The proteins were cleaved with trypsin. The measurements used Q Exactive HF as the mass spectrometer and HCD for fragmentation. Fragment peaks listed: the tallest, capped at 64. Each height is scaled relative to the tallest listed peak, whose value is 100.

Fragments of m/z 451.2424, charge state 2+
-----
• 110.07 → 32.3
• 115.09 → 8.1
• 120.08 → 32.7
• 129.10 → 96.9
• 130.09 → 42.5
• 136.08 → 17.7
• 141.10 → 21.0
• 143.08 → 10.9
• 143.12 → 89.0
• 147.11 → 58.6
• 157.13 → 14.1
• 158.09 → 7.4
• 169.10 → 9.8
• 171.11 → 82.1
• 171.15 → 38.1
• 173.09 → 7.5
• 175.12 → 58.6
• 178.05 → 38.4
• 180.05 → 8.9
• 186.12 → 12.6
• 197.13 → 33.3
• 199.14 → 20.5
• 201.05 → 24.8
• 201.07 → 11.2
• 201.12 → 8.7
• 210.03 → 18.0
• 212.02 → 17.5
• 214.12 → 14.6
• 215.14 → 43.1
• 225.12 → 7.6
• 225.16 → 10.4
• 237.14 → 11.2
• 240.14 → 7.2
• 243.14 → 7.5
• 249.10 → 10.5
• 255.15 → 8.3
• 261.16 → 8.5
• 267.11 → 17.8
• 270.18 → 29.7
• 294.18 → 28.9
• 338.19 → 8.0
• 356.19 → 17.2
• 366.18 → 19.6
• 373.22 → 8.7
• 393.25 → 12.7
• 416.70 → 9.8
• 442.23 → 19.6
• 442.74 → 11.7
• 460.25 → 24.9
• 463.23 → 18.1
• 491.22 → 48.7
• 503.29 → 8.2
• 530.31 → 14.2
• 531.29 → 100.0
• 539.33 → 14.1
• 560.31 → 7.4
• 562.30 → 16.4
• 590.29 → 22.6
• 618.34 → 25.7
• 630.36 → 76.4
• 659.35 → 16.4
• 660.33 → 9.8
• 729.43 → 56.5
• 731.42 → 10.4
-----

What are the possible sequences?
ELEHVFK
Match probability: 99%
Close rivals: none found

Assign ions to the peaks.
  110.07 Imm-H
  120.08 Imm-F
  129.10 y1-18
  130.09 y1-17
  147.11 y1
  215.14 a2
  225.12 b2-18
  243.14 b2
  294.18 y2
  393.25 y3
  491.22 b4-18
  530.31 y4
  590.29 b5-18
  659.35 y5
Likely interfering peptide: AVVVASPTR, charge 2, m/z 450.27; its peaks: b2 171.11, y1 175.12, b3 270.18, y3 373.22, y4 460.25, y5 531.29, y6 630.36, y7 729.43